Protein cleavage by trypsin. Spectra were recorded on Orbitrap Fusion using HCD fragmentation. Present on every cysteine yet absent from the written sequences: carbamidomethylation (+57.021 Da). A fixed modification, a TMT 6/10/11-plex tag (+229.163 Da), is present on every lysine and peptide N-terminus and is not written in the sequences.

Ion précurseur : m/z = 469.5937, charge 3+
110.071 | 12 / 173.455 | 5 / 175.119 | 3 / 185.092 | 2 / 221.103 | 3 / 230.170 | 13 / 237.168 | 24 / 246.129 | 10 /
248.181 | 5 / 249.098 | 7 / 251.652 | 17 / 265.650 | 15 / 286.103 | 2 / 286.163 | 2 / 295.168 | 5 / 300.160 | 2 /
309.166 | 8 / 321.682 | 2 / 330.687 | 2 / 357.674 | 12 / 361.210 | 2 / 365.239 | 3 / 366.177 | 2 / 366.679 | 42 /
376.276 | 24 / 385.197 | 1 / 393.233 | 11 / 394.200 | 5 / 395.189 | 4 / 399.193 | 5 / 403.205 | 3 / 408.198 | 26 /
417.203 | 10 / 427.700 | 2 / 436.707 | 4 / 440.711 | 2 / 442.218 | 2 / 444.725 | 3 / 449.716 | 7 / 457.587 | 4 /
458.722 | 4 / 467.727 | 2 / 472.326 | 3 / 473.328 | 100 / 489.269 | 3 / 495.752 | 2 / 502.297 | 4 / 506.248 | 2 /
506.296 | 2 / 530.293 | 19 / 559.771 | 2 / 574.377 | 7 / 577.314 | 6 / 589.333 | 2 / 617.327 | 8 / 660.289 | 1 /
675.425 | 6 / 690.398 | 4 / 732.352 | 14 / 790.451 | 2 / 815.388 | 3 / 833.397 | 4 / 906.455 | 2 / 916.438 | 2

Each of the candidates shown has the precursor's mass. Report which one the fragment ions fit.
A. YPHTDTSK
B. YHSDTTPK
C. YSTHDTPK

YHSDTTPK (B).

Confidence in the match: 99%
Annotation: 110.07 imm. H, 230.17 tag ion, 237.17 y2++, 265.65 b2++, 300.16 b3-H2O++, 309.17 b3++, 357.67 b4-H2O++, 365.24 a1, 366.68 b4++, 376.28 y1, 393.23 b1, 408.20 b5-H2O++, 417.20 b5++, 458.72 b6-H2O++, 467.73 b6++, 473.33 y2, 502.30 a2, 530.29 b2, 574.38 y3, 589.33 a3, 617.33 b3, 675.43 y4, 732.35 b4, 790.45 y5, 815.39 b5-H2O, 833.40 b5, 916.44 b6-H2O